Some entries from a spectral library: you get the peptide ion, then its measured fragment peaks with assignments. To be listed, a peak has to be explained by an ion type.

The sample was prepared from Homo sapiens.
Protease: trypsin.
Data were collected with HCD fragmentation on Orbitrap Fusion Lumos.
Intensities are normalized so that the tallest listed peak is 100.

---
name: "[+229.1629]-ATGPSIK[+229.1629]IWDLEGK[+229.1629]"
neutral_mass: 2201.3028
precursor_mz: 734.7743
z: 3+
mass: [159.091, 230.169, 273.212, 301.207, 376.276, 402.254, 433.296, 459.278, 557.354, 562.340, 613.899, 643.358, 675.421, 706.941, 723.943, 724.442, 728.454, 729.102, 755.931, 756.453, 764.449, 764.951, 772.440, 790.450, 901.024, 951.567, 976.527, 1089.621]
i: [9, 100, 14, 28, 20, 15, 28, 9, 38, 19, 15, 6, 50, 7, 6, 9, 10, 11, 6, 9, 54, 66, 6, 19, 8, 10, 24, 12]
assignment: ["W immonium", "intact tag", "a1", "b1", "y1", "b2", "y2", "b3", "b7^2+", "y3", "b8^2+", "b5", "y4", "b9^2+", "y8^2+", "y8^2+ isotope", "a6", "p-NH3^3+", "b10-NH3^2+", "b6", "b10^2+", "b10^2+ isotope", "y5-H2O", "y5", "y12^2+", "y13^2+", "y6", "y7"]
Chance of being right: 0.99

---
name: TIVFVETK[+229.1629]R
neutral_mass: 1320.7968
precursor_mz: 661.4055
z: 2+
mass: [175.119, 185.165, 187.144, 213.161, 215.139, 219.149, 230.171, 247.144, 314.208, 461.275, 504.809, 515.353, 554.343, 610.885, 616.395, 633.428, 652.401, 745.448, 762.471, 844.513, 861.540, 991.581, 1008.610, 1107.680]
i: [36, 82, 100, 15, 44, 9, 38, 8, 22, 7, 12, 6, 43, 16, 8, 7, 11, 18, 15, 15, 19, 20, 46, 40]
assignment: ["y1", "int. IV-CO", "a2", "int. IV", "b2", "int. VF-CO", "intact tag", "int. VF", "b3", "b4", "y6^2+", "y2-NH3", "y7^2+", "y8^2+", "y3-NH3", "y3", "p-H2O^2+", "y4-NH3", "y4", "y5-NH3", "y5", "y6-NH3", "y6", "y7"]
Chance of being right: 0.99

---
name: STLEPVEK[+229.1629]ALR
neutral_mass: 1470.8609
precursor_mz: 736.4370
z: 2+
mass: [161.091, 171.076, 175.118, 187.144, 189.086, 197.128, 215.138, 230.169, 243.134, 284.160, 288.201, 302.172, 413.206, 431.215, 512.823, 521.334, 576.854, 585.855, 642.399, 683.431, 692.922, 716.496, 727.433, 754.466, 828.515, 845.536, 867.548, 944.603, 1024.630, 1041.660, 1170.702, 1184.673, 1283.771]
i: [7, 7, 18, 5, 11, 3, 6, 19, 8, 33, 3, 4, 2, 4, 6, 76, 4, 15, 19, 6, 8, 8, 13, 6, 4, 7, 5, 6, 19, 100, 22, 5, 8]
assignment: ["a2", "b2-H2O", "y1", "int. TL-CO", "b2", "int. PV", "int. TL", "intact tag", "int. LE", "b3-H2O", "y2", "b3", "b4-H2O", "b4", "y7-NH3^2+", "y7^2+", "y8-H2O^2+", "y8^2+", "y9^2+", "int. PVEK[+229.1629]", "y10^2+", "y4", "p-H2O^2+", "int. PVEK[+229.1629]A", "y5-NH3", "y5", "int. PVEK[+229.1629]AL", "y6", "y7-NH3", "y7", "y8", "b9", "y9"]
Chance of being right: 0.99